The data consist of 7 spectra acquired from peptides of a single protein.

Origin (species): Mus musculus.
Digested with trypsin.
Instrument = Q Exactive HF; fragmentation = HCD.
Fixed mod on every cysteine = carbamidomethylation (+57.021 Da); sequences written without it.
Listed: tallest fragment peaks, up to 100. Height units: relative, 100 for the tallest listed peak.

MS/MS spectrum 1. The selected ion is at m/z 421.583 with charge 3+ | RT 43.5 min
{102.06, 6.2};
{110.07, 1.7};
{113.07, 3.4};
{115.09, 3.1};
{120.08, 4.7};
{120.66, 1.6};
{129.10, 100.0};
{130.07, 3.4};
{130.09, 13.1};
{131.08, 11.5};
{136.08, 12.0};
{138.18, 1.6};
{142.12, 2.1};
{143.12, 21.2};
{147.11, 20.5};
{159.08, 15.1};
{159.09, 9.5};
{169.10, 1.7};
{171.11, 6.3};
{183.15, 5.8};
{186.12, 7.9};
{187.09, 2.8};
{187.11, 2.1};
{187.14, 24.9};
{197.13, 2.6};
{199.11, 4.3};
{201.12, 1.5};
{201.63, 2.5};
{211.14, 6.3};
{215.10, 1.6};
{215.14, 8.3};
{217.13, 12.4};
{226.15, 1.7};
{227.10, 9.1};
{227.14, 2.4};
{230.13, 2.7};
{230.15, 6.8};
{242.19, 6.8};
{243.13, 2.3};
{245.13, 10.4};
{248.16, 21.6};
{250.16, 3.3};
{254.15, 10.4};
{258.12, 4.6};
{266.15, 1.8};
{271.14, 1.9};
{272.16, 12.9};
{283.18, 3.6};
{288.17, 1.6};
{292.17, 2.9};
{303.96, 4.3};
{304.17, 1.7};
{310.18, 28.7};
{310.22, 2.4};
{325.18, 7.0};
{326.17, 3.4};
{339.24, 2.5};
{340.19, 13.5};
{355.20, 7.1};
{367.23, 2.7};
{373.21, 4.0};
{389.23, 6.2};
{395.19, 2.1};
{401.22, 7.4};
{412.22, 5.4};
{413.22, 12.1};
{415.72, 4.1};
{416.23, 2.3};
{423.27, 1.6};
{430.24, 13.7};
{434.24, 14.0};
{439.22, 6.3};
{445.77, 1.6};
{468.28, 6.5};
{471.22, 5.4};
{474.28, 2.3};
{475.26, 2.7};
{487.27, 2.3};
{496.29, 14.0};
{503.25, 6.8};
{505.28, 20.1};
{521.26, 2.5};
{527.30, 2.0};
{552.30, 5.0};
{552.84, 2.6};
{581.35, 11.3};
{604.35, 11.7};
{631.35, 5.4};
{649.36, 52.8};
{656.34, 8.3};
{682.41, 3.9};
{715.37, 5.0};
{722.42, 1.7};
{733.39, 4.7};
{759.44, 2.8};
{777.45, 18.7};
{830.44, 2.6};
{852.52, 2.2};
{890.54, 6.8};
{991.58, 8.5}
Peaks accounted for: 147.11 is y1 +K, 310.18 is y2 +Y, 439.22 is y3 +E, 552.30 is y4 +L, 649.36 is y5 +P, 325.18 is y5(2+), 777.45 is y6 +K, 389.23 is y6(2+), 890.54 is y7 +L, 445.77 is y7(2+), 991.58 is y8 +T, 496.29 is y8(2+), 552.84 is y9(2+) +I, 581.35 is y10(2+) +G, 159.08 is b2 +TG, 272.16 is b3 +I, 373.21 is b4 +T, 129.10 is y1-H2O, 130.09 is y1-NH3, 292.17 is y2-H2O, 631.35 is y5-H2O, 759.44 is y6-H2O, 254.15 is b3-H2O, 355.20 is b4-H2O, 468.28 is b5-H2O, 131.08 is a2, 339.24 is internal LKP, 340.19 is internal PLE, 503.25 is internal PLEY, 102.06 is imm(E), 136.08 is imm(Y)
Possible identities:
1. TGITLKPLEYK: 0.99

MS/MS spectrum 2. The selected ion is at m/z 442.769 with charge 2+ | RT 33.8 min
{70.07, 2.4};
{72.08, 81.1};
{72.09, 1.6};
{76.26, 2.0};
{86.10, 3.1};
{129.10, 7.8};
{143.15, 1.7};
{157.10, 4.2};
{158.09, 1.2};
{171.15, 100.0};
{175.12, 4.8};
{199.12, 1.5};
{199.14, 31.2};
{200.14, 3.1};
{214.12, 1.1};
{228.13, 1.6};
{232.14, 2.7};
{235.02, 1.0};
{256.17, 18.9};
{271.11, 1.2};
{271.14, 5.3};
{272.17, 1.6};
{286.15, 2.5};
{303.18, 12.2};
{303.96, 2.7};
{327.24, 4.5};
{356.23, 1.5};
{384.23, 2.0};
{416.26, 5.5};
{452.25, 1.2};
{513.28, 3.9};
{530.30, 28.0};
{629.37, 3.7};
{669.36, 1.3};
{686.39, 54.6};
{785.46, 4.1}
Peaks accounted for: 175.12 is y1 +R, 232.14 is y2 +G, 303.18 is y3 +A, 416.26 is y4 +I, 530.30 is y5 +N, 629.37 is y6 +V, 686.39 is y7 +G, 785.46 is y8 +V, 199.14 is b2 +VV, 256.17 is b3 +G, 158.09 is y1-NH3, 286.15 is y3-NH3, 513.28 is y5-NH3, 452.25 is b5-NH3, 171.15 is a2, 129.10 is internal VG-CO, 157.10 is internal VG, 214.12 is internal VN, 228.13 is internal NI, 271.14 is internal GVN, 384.23 is internal GVNI, 72.08 is imm(V), 86.10 is imm(L/I)
Possible identities:
1. VVGVNIAGR: 0.99

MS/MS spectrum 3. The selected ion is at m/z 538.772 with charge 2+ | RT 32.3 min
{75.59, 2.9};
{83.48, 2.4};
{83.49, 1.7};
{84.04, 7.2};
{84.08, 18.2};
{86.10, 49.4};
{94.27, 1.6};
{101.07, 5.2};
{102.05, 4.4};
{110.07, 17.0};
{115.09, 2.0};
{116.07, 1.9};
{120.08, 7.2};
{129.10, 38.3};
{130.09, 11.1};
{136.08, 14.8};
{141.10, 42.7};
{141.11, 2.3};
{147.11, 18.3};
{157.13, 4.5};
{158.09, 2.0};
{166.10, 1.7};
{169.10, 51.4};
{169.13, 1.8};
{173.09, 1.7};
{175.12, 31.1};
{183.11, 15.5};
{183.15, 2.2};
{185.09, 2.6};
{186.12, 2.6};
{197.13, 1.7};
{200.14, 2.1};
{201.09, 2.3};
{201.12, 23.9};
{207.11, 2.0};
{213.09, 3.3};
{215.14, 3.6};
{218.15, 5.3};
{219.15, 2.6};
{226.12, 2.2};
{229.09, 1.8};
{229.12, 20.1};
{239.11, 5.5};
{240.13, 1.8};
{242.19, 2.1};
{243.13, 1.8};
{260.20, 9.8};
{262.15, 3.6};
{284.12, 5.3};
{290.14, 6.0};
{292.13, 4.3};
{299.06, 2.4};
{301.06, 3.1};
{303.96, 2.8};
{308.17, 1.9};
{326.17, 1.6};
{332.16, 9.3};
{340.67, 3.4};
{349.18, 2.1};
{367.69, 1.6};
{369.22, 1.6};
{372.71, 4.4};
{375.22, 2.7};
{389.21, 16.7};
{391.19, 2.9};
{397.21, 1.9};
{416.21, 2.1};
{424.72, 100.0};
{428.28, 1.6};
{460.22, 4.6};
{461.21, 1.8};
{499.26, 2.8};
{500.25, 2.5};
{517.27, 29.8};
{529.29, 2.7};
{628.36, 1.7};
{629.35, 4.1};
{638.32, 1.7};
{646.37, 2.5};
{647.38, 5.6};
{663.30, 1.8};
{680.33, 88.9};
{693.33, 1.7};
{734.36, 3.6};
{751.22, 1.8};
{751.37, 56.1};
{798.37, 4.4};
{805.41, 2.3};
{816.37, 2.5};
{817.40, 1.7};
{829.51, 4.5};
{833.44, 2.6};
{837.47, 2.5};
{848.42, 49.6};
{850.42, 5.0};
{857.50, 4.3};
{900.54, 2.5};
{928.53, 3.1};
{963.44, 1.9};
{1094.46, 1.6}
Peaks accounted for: 175.12 is y1 +R, 290.14 is y2 +D, 389.21 is y3 +V, 517.27 is y4 +Q, 680.33 is y5 +Y, 340.67 is y5(2+), 751.37 is y6 +A, 848.42 is y7 +P, 424.72 is y7(2+), 229.12 is b2 +LD, 326.17 is b3 +P, 397.21 is b4 +A, 158.09 is y1-NH3, 499.26 is y4-H2O, 500.25 is y4-NH3, 663.30 is y5-NH3, 332.16 is y5-NH3(2+), 416.21 is y7-NH3(2+), 201.12 is a2, 369.22 is a4, 141.10 is internal PA-CO, 169.10 is internal PA, 185.09 is internal DP-CO, 213.09 is internal DP, 284.12 is internal DPA, 292.13 is internal YQ, 460.22 is internal PAYQ, 84.04 is imm(Q-NH3), 86.10 is imm(L/I), 101.07 is imm(Q), 136.08 is imm(Y)
Possible identities:
1. LDPAYQVDR: 0.99

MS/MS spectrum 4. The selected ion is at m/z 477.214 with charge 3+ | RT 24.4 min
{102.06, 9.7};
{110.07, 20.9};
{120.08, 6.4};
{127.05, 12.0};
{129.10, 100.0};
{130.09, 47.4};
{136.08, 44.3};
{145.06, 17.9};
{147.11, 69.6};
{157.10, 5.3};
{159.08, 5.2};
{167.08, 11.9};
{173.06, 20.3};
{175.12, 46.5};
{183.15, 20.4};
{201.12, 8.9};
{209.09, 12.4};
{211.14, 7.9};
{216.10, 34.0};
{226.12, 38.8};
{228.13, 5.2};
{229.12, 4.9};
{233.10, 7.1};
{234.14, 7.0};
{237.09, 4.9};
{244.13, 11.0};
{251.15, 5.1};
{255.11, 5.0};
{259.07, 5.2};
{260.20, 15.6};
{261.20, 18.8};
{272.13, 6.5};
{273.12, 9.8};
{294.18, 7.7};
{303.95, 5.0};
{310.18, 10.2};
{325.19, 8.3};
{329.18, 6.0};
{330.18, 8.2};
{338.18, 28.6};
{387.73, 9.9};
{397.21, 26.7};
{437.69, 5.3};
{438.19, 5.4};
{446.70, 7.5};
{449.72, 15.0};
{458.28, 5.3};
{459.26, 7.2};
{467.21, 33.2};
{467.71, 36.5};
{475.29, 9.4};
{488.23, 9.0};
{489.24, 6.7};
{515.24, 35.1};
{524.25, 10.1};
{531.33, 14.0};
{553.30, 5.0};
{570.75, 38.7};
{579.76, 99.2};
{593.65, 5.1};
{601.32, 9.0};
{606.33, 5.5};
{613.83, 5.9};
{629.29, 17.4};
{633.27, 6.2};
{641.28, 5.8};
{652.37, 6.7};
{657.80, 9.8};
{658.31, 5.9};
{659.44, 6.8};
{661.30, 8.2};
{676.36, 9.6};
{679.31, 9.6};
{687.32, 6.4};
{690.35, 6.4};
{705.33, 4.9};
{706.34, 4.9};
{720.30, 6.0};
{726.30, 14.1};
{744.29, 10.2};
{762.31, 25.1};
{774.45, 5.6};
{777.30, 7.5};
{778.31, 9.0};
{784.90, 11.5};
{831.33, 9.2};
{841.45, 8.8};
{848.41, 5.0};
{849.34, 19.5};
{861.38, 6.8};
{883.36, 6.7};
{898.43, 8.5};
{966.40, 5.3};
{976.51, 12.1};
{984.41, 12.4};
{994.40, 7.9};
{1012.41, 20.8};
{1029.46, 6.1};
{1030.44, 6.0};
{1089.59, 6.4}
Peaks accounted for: 147.11 is y1 +K, 310.18 is y2 +Y, 397.21 is y3 +S, 641.28 is y5 +ED, 898.43 is y7 +TR, 449.72 is y7(2+), 1029.46 is y8 +M, 515.24 is y8(2+), 579.76 is y9(2+) +E, 629.29 is y10(2+) +V, 657.80 is y11(2+) +G, 173.06 is b2 +DG, 272.13 is b3 +V, 129.10 is y1-H2O, 130.09 is y1-NH3, 570.75 is y9-H2O(2+), 145.06 is a2, 244.13 is a3, 102.06 is imm(E), 136.08 is imm(Y)
Possible identities:
1. DGVEMTREDSYK: 0.99

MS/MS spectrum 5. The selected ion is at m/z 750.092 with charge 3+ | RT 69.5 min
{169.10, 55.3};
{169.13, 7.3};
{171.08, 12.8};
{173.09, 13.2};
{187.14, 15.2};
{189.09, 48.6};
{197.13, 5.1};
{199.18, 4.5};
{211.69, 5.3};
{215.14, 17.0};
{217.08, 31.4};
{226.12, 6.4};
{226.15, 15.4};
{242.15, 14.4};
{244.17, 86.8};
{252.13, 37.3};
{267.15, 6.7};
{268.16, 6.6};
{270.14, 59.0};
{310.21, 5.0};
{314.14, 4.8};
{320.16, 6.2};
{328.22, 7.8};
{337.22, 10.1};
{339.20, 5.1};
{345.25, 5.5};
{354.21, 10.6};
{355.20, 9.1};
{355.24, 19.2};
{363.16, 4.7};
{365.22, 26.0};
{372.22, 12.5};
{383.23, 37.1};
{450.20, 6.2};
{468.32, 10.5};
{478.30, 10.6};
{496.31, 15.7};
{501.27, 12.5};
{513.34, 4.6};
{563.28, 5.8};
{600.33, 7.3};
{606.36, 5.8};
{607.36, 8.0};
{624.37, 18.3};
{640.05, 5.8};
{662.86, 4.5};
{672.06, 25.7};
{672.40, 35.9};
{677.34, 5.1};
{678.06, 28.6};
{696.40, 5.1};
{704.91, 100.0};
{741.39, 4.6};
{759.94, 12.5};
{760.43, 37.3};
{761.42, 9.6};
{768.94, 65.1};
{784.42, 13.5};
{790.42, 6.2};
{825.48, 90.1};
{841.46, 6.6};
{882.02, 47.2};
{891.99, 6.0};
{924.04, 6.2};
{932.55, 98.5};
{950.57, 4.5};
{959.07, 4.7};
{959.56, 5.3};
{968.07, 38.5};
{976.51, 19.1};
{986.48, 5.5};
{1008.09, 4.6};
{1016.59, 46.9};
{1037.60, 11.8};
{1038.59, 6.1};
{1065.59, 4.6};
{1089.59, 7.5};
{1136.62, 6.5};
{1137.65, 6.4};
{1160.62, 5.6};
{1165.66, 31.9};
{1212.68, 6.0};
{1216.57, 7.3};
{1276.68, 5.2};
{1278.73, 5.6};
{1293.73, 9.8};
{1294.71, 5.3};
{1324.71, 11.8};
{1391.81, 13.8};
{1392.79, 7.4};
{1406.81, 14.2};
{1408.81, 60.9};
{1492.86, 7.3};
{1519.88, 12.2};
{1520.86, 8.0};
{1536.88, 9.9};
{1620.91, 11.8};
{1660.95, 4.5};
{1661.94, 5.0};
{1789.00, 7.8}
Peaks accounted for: 244.17 is y2 +PK, 372.22 is y3 +Q, 501.27 is y4 +E, 600.33 is y5 +V, 1408.81 is y12, 704.91 is y12(2+), 1536.88 is y13 +Q, 768.94 is y13(2+), 825.48 is y14(2+) +L, 882.02 is y15(2+) +L, 932.55 is y16(2+) +T, 968.07 is y17(2+) +A, 1016.59 is y18(2+) +P, 678.06 is y18(3+), 217.08 is b2 +SE, 314.14 is b3 +P, 1406.81 is b13, 226.15 is y2-H2O, 354.21 is y3-H2O, 355.20 is y3-NH3, 696.40 is y6-NH3, 759.94 is y13-H2O(2+), 760.43 is y13-NH3(2+), 924.04 is y16-NH3(2+), 959.07 is y17-H2O(2+), 959.56 is y17-NH3(2+), 1008.09 is y18-NH3(2+), 189.09 is a2, 169.10 is internal PA, 169.13 is internal PV-CO, 173.09 is internal AT, 187.14 is internal TL-CO, 197.13 is internal PV, 215.14 is internal TL, 226.12 is internal QP, 242.15 is internal LQ, 252.13 is internal PAT-H2O, 270.14 is internal PAT, 310.21 is internal TLL-H2O, 328.22 is internal TLL, 339.20 is internal LQP, 383.23 is internal PATL, 496.31 is internal PATLL, 624.37 is internal PATLLQ
Possible identities:
1. SEPATLLQPVTIREIVEQPK: 0.99

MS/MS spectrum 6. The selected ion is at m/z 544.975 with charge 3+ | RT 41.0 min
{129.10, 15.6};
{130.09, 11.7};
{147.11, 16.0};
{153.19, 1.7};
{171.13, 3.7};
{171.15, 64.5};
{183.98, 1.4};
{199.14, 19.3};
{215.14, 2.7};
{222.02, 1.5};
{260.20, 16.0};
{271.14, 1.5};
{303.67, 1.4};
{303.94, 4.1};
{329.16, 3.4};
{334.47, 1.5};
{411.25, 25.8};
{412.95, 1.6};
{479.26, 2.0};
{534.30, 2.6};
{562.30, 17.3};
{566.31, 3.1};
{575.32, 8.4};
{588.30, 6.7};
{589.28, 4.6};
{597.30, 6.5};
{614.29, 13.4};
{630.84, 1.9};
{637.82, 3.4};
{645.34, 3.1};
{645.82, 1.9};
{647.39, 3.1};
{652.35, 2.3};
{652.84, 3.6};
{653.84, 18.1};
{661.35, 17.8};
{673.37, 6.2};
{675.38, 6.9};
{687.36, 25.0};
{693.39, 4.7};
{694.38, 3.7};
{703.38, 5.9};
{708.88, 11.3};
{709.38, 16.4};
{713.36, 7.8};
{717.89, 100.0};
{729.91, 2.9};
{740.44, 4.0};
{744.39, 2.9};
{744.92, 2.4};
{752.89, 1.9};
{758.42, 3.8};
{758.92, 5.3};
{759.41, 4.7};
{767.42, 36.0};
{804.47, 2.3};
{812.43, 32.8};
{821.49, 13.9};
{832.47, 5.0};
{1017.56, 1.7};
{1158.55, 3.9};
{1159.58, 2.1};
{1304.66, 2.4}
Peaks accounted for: 147.11 is y1 +K, 260.20 is y2 +I, 821.49 is y6, 411.25 is y6(2+), 575.32 is y9(2+) +RGD, 661.35 is y11(2+) +GD, 717.89 is y12(2+) +L, 767.42 is y13(2+) +V, 199.14 is b2 +VV, 812.43 is b8, 687.36 is b12(2+), 129.10 is y1-H2O, 130.09 is y1-NH3, 804.47 is y6-NH3, 1304.66 is y11-NH3, 652.35 is y11-H2O(2+), 652.84 is y11-NH3(2+), 708.88 is y12-H2O(2+), 709.38 is y12-NH3(2+), 758.42 is y13-H2O(2+), 171.15 is a2, 329.16 is internal GDR, 562.30 is internal YRLE, 758.92 is y13-H2O(2+)+i
Possible identities:
1. VVLGDRGDYRLEIK: 0.99

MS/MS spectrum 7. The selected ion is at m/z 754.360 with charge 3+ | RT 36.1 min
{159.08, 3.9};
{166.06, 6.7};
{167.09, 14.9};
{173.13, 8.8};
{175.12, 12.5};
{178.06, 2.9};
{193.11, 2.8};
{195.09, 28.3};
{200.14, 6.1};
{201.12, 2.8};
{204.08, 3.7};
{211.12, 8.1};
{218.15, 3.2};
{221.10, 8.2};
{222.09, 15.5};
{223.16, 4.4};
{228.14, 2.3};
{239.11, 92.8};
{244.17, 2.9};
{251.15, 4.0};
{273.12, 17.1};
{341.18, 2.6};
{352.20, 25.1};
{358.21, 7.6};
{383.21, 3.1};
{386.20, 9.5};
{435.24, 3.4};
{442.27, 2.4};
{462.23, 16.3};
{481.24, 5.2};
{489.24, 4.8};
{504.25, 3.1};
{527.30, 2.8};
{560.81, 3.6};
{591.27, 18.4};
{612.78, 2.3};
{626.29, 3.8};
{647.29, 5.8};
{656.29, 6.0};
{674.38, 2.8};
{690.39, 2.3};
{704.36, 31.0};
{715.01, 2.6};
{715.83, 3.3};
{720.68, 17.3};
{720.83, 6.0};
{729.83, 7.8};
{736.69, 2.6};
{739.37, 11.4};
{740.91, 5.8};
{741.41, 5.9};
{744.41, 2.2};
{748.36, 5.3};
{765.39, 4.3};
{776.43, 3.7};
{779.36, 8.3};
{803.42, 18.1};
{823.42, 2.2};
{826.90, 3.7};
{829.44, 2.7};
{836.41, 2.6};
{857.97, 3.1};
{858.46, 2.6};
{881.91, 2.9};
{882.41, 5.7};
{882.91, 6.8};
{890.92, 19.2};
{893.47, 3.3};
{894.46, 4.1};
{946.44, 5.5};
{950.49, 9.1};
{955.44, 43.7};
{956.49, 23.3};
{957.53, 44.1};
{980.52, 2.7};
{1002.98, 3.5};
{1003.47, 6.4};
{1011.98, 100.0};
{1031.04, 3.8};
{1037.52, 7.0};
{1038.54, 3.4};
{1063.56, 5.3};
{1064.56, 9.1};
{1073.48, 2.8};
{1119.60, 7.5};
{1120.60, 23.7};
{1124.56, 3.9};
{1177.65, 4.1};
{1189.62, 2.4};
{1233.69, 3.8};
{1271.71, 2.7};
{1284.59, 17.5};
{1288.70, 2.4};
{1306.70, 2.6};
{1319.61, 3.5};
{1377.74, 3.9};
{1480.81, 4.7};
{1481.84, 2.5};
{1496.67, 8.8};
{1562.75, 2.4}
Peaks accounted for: 175.12 is y1 +R, 462.23 is y4 +SAE, 591.27 is y5 +E, 704.36 is y6 +I, 803.42 is y7 +V, 950.49 is y8 +F, 1037.52 is y9 +S, 1124.56 is y10 +S, 1284.59 is y11 +C, 1496.67 is y13 +PD, 890.92 is y15(2+) +QR, 955.44 is y16(2+) +E, 1011.98 is y17(2+) +I, 239.11 is b2 +TH, 352.20 is b3 +I, 481.24 is b4 +E, 383.21 is b6(2+) +QR, 489.24 is b8(2+) +PD, 612.78 is b10(2+) +CS, 656.29 is b11(2+) +S, 729.83 is b12(2+) +F, 779.36 is b13(2+) +V, 881.91 is y15-H2O(2+), 882.41 is y15-NH3(2+), 946.44 is y16-H2O(2+), 1002.98 is y17-H2O(2+), 1003.47 is y17-NH3(2+), 221.10 is b2-H2O, 647.29 is b11-H2O(2+), 211.12 is a2, 748.36 is precursor-H2O(3+), 159.08 is internal SA, 223.16 is internal HI-CO, 251.15 is internal HI, 882.91 is y15-NH3(2+)+i
Possible identities:
1. THIEQRPDCSSFVIESAER: 0.99

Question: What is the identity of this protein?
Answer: Myosin-binding protein C, fast-type (Mybpc2, Q5XKE0).

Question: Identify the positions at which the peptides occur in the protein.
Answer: VVLGDRGDYRLEIK (122-135), LDPAYQVDR (257-265), DGVEMTREDSYK (376-387), THIEQRPDCSSFVIESAER (587-605), VVGVNIAGR (806-814), SEPATLLQPVTIREIVEQPK (815-834), TGITLKPLEYK (1025-1035).

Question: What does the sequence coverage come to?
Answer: The sequence coverage is 94 of 1136 residues, equal to 8%.